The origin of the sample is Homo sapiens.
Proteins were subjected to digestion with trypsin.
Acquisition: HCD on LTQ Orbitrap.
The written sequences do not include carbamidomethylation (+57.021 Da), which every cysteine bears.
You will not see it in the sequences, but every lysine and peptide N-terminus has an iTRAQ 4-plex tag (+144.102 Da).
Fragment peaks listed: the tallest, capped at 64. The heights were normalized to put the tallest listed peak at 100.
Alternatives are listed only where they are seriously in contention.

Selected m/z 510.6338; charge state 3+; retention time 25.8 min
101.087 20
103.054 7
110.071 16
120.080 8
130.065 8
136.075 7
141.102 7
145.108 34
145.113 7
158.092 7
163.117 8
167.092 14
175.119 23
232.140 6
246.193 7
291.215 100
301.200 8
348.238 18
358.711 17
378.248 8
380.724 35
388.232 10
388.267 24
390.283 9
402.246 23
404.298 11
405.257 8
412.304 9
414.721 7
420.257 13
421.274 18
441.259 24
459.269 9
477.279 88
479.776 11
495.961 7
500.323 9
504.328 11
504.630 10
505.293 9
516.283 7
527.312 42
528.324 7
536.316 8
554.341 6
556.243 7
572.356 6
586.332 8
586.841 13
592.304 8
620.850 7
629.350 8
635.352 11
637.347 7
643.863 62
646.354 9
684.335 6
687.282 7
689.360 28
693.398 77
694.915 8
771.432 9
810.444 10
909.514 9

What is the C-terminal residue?
K = lysine.

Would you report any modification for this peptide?
No.

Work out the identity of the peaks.
y1: 291.215
y3: 477.279
y10^2+: 643.863
b8^2+: 527.312
tag ion: 145.108
y5: 689.360
b3-H2O: 441.259
y2-H2O: 402.246
b6^2+: 421.274
y9^2+: 586.841
y2: 420.257
y10-NH3^2+: 635.352
y7^2+: 479.776
p-H2O^3+: 504.630
b3: 459.269
y8^2+: 536.316
y4: 592.304
y6-NH3^2+: 414.721
b4: 572.356
b4-H2O: 554.341

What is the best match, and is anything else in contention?
VNTLIRPDGEK
Reliability: high
Other possibilities: none close